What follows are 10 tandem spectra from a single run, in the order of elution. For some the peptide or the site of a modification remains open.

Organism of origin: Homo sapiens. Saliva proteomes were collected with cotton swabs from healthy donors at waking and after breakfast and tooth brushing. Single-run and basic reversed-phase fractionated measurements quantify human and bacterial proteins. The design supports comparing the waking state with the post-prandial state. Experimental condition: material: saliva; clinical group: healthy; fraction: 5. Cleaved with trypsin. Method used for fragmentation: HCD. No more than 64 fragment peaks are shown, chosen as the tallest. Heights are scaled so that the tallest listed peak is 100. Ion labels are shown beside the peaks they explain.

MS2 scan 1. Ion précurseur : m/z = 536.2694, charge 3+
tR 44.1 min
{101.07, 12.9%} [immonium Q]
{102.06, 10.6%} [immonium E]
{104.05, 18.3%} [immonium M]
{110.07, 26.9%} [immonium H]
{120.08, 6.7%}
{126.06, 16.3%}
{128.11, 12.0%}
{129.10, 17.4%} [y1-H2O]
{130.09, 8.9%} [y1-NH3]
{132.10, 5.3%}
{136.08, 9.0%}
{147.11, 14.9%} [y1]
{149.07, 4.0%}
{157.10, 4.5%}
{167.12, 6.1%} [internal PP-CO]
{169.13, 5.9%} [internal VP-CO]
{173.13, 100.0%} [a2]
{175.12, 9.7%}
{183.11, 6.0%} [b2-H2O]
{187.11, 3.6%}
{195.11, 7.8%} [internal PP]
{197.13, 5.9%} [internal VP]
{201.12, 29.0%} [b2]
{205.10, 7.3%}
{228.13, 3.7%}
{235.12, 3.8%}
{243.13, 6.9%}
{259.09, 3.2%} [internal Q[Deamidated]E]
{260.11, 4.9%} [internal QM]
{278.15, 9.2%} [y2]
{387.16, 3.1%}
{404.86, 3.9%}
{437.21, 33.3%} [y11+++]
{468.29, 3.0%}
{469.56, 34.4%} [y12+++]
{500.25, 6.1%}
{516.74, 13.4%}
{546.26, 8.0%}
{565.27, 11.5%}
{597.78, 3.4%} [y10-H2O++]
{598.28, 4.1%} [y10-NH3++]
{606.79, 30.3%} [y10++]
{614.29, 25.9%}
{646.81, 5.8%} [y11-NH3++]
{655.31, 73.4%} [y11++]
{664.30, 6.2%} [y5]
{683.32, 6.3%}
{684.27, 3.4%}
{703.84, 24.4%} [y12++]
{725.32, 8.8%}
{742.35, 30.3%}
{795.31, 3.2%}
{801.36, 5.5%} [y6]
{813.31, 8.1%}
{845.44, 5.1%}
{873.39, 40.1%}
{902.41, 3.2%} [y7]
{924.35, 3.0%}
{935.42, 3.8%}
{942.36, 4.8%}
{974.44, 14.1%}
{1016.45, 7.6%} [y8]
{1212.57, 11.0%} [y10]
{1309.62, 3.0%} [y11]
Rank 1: TVPPPVNTHQ[Deamidated]EQMK
Reliability: 50%
Next best: TVPPPVNTHQEQ[Deamidated]MK (45%)
Too few site-determining ions to place the modification firmly.
From protein: Involucrin (IVL, P07476)

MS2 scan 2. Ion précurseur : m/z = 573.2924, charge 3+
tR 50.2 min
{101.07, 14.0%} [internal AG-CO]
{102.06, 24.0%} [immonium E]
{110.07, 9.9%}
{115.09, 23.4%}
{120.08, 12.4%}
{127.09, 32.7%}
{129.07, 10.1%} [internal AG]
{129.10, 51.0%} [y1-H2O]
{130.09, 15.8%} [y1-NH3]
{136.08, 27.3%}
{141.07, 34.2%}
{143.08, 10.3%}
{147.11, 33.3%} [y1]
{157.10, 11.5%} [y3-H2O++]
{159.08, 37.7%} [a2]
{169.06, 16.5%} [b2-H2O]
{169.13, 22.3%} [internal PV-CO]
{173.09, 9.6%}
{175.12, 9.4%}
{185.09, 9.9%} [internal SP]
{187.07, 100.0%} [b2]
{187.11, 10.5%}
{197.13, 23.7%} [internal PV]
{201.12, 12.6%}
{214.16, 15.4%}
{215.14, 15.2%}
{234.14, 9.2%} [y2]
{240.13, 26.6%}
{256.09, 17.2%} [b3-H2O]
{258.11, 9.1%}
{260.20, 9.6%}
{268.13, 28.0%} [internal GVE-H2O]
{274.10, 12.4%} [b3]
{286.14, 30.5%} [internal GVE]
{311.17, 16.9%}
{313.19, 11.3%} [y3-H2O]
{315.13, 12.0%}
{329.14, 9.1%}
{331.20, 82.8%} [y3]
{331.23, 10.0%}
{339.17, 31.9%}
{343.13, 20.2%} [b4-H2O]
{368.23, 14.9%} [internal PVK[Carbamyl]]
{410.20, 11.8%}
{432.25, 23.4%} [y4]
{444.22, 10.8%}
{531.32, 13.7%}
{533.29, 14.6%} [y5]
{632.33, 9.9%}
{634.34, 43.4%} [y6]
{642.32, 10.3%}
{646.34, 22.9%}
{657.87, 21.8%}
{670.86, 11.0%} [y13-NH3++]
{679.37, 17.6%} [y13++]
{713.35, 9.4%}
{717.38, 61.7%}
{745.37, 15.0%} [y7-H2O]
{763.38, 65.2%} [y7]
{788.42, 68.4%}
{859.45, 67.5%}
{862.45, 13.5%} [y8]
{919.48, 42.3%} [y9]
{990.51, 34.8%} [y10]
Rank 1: ADSSPVK[Carbamyl]AGVETTTPSK
Reliability: 95%
Next best: [Carbamyl]-ADSSPVKAGVETTTPSK (5%)
Too few site-determining ions to place the modification firmly.
Calculated mass: 1716.8530 Da
Matched intensity: 57%

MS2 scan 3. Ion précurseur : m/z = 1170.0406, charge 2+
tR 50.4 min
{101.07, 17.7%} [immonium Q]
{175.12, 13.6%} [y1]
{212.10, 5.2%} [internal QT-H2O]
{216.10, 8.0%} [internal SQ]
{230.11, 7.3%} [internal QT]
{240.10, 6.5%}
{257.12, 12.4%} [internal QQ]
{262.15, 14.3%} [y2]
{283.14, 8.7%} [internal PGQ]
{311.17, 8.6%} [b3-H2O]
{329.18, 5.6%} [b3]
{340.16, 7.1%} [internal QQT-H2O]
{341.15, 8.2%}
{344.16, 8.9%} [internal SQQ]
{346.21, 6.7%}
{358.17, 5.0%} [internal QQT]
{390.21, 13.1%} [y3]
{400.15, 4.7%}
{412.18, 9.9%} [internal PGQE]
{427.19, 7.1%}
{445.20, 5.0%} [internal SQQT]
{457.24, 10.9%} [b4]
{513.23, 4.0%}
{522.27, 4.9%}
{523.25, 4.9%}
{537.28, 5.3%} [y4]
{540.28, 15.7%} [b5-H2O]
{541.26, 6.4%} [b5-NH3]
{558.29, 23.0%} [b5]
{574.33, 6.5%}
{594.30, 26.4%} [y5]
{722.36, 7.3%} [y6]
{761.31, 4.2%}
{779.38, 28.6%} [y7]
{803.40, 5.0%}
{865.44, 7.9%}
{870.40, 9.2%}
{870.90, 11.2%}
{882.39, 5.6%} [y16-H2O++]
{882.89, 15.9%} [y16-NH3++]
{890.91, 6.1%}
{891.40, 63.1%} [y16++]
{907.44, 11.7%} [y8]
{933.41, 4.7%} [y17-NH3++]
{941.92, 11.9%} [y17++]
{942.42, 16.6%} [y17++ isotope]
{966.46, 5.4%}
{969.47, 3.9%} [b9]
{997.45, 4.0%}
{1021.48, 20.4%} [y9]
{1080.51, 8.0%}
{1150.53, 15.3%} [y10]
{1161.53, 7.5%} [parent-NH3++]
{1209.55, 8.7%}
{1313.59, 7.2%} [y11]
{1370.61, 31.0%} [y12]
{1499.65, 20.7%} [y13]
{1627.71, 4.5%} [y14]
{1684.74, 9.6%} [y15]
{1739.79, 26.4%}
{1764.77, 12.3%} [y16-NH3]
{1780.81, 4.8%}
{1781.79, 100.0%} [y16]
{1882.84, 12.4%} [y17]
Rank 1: LSQQTPGQEGYQ[Deamidated]NQGQGFQSR
Reliability: 98%
Calculated mass: 2338.0574 Da
Matched intensity: 81%
From protein: Repetin (RPTN, Q6XPR3)

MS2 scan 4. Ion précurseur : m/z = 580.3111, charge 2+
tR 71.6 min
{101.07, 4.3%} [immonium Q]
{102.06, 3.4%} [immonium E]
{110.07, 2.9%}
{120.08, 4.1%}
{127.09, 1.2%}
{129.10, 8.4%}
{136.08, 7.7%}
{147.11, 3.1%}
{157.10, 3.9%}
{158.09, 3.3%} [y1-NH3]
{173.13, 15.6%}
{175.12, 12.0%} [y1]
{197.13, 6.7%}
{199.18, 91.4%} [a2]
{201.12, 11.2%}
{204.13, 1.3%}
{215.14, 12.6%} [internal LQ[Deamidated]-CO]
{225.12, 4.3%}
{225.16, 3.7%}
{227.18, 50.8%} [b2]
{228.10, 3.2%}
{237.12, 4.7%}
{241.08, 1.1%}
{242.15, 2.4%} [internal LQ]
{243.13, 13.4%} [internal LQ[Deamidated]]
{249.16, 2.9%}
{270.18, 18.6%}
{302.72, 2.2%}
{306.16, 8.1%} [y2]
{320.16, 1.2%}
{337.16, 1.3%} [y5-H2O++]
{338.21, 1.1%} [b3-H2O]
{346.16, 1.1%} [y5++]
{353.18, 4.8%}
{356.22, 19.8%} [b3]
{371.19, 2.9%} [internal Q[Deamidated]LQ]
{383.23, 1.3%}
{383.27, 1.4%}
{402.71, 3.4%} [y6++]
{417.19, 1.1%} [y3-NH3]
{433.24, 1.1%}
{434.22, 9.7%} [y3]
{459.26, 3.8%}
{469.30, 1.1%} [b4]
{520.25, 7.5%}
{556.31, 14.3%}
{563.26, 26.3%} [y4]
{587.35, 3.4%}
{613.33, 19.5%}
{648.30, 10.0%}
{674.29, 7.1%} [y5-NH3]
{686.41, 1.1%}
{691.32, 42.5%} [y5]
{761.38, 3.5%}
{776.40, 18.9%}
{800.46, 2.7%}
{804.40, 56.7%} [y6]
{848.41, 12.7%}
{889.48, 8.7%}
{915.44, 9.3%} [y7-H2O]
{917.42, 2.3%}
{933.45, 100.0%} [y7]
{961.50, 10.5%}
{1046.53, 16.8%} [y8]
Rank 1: LLQ[Deamidated]LQEQMR
Reliability: 99%
Calculated mass: 1158.6067 Da
Matched intensity: 68%
From protein: Desmoplakin (DSP, P15924)

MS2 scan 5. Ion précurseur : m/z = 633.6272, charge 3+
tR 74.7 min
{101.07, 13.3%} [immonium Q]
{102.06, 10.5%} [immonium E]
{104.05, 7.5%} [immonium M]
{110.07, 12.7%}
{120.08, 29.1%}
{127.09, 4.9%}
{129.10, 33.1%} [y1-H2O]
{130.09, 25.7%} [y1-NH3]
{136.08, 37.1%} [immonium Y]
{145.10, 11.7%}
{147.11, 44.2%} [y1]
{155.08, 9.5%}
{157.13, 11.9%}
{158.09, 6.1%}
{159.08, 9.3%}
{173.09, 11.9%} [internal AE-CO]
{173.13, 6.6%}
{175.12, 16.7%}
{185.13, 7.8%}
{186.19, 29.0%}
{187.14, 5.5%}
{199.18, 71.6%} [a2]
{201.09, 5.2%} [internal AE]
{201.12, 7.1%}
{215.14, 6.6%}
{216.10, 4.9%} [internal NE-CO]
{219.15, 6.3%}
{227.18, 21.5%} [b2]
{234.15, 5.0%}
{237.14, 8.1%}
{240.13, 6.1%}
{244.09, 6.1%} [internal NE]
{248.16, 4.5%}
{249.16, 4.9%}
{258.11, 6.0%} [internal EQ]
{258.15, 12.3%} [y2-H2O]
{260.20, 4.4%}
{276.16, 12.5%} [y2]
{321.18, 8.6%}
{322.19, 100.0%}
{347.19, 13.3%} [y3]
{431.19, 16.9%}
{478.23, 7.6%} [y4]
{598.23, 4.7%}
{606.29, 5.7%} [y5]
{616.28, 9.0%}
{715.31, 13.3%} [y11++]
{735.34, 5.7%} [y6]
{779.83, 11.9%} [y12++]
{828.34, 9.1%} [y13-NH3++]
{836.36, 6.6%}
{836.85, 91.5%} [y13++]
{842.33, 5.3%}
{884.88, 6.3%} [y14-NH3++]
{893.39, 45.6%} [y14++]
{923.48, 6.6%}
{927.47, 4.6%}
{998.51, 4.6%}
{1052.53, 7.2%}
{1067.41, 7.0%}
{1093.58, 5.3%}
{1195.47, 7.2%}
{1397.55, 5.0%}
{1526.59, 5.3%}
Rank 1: ILNEMRDQ[Deamidated]YEQMAEK
Reliability: 98%
Calculated mass: 1897.8550 Da
Matched intensity: 56%
From protein: Keratin, type I cytoskeletal 16 (KRT16, P08779)

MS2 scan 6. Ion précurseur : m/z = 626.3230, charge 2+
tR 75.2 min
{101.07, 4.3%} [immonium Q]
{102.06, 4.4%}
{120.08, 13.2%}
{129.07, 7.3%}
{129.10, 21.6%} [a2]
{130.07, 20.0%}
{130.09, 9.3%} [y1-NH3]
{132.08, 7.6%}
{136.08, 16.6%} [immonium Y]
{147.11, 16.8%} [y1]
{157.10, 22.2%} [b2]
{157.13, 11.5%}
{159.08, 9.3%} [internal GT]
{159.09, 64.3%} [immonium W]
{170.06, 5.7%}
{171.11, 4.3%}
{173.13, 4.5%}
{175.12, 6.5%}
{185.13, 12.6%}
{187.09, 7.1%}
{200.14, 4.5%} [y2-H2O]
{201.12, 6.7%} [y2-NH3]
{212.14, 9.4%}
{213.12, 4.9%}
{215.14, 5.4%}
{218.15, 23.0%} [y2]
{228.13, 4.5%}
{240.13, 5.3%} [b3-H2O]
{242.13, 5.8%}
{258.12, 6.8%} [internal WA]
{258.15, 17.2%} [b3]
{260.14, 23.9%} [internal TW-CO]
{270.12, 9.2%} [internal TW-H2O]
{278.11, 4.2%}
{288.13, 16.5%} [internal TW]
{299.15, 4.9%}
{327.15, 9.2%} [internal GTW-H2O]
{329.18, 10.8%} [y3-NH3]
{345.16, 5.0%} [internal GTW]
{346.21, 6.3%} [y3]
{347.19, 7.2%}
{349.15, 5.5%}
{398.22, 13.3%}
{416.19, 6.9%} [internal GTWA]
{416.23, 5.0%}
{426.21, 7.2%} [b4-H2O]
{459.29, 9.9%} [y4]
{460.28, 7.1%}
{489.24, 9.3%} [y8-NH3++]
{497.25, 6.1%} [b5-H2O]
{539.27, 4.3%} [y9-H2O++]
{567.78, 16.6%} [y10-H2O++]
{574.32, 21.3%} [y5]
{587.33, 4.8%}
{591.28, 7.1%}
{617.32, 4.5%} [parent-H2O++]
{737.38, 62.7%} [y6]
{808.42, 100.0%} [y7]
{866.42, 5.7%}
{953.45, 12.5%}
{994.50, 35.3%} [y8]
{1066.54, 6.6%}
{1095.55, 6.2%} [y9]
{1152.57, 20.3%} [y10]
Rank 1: VGTWAYN[Deamidated]LQAK
Reliability: 60%
Next best: VGTWAYNLQ[Deamidated]AK (40%)
Too few site-determining ions to place the modification firmly.
From protein: Calcium-activated chloride channel regulator 4 (CLCA4, Q14CN2)

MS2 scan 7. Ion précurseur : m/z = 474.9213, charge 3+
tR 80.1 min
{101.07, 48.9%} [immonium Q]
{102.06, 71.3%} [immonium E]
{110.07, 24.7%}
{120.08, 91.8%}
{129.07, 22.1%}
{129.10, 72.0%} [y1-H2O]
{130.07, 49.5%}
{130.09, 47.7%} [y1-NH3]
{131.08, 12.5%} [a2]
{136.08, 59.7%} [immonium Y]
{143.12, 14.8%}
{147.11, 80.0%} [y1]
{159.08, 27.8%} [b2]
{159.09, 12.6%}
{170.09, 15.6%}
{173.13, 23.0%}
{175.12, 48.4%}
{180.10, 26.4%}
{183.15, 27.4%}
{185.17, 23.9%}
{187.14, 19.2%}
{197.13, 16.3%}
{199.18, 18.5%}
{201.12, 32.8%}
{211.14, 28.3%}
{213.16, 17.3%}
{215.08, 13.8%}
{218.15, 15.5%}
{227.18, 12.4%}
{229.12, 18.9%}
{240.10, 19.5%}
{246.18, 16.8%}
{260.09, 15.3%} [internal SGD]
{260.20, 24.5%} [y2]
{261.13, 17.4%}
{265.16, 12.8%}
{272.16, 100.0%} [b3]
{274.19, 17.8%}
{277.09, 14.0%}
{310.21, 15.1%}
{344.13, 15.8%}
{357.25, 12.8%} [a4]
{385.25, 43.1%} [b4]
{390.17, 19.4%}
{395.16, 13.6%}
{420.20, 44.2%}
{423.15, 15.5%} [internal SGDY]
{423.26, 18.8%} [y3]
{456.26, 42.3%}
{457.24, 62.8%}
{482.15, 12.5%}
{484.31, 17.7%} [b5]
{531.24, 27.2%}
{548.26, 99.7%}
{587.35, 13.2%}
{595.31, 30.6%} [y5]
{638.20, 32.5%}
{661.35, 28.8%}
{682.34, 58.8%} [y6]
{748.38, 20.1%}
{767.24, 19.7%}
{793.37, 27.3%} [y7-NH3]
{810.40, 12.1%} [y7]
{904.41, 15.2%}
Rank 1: TGLLVEQSGDYIK
Reliability: 99%
Calculated mass: 1421.7402 Da
Matched intensity: 41%
From protein: Mucin-5B (MUC5B, Q9HC84)

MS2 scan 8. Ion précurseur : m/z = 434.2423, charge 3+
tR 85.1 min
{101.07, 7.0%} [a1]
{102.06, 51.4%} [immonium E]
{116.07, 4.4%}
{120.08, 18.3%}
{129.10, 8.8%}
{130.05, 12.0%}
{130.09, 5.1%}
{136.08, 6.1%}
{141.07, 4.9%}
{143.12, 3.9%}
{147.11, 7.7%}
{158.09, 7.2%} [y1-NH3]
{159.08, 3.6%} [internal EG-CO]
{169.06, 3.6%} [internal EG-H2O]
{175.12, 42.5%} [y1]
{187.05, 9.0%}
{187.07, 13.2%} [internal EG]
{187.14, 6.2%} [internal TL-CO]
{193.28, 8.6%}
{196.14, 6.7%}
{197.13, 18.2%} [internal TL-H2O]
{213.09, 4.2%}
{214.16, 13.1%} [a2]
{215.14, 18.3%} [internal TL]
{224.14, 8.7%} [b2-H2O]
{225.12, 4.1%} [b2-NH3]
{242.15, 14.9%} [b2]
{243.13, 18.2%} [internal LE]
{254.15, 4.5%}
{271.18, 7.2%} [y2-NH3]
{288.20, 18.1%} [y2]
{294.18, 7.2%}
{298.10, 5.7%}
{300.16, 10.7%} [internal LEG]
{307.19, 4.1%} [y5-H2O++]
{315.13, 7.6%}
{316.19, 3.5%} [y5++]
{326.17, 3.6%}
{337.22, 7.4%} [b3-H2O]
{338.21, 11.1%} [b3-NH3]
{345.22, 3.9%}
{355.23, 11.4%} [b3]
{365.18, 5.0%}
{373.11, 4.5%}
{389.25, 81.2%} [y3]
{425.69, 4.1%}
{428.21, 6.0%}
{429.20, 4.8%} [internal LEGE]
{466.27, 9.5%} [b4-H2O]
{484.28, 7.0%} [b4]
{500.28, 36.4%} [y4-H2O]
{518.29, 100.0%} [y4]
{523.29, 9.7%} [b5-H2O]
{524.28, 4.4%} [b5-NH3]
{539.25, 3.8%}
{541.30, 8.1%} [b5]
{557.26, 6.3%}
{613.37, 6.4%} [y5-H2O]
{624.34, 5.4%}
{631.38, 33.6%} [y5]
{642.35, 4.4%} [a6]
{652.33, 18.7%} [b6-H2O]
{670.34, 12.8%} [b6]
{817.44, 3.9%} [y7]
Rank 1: QLLEGELETLR
Reliability: 99%
Calculated mass: 1299.7034 Da
Matched intensity: 79%
From protein: Periplakin (PPL, O60437)

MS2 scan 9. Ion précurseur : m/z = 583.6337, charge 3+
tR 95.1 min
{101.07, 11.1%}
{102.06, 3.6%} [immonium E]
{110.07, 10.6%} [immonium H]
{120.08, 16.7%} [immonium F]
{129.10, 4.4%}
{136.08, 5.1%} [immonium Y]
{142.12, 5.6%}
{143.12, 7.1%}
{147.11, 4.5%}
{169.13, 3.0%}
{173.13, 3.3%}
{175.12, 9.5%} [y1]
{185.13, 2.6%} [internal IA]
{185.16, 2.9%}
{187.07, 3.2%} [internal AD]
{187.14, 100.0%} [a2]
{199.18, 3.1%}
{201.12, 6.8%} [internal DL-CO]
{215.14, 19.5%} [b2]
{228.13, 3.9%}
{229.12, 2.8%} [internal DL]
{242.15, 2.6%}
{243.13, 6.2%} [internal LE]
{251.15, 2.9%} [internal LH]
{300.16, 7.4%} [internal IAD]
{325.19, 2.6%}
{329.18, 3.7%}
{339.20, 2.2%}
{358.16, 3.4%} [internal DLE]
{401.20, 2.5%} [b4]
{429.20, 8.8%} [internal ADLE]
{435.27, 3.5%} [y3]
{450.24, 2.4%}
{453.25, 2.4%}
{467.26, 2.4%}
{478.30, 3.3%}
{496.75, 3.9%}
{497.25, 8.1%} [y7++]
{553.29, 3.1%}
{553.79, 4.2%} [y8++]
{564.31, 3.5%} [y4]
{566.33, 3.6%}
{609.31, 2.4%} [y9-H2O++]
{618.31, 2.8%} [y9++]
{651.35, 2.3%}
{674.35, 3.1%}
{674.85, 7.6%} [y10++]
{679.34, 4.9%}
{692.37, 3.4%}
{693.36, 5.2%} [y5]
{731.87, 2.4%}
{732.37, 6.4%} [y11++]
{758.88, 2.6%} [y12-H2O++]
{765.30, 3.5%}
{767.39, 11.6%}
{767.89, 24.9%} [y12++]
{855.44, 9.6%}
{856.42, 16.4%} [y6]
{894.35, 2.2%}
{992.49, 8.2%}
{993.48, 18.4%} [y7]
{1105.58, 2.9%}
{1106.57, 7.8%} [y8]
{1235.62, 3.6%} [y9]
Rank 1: TIADLELHYQ[Deamidated]EFIR
Reliability: 99%
Calculated mass: 1747.8781 Da
Matched intensity: 71%
From protein: Desmoplakin (DSP, P15924)

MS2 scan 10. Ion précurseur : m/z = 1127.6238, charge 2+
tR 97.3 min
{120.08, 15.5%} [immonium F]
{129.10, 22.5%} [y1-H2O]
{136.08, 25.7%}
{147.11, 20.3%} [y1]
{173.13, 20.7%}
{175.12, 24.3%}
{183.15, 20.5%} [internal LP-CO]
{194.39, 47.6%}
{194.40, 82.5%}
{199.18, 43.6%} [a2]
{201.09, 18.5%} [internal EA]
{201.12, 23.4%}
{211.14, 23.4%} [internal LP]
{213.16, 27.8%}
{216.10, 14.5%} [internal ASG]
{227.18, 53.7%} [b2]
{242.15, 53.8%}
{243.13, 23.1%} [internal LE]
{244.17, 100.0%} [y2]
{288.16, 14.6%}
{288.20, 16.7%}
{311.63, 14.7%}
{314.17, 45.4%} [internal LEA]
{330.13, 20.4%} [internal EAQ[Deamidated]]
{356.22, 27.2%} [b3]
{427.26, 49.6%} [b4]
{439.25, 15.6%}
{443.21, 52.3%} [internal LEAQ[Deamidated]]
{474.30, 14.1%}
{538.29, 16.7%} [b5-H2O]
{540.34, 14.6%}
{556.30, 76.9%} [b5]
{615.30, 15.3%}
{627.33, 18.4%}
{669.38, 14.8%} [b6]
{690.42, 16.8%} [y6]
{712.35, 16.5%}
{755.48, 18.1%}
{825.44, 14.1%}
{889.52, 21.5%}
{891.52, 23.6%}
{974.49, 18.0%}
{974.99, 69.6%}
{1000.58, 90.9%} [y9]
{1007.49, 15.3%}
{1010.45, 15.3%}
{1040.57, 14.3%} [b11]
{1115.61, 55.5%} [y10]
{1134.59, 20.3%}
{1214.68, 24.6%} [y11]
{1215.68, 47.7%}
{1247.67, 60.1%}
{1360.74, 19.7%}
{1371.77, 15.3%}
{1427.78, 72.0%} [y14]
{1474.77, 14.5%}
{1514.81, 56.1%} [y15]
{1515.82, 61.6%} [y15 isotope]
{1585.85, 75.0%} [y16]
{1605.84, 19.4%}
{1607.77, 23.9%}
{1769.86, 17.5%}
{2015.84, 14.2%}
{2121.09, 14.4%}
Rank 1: LLEAQ[Deamidated]IASGGVVDPVNSVFLPK
Reliability: 99%
Calculated mass: 2253.2256 Da
Matched intensity: 55%
From protein: Desmoplakin (DSP, P15924)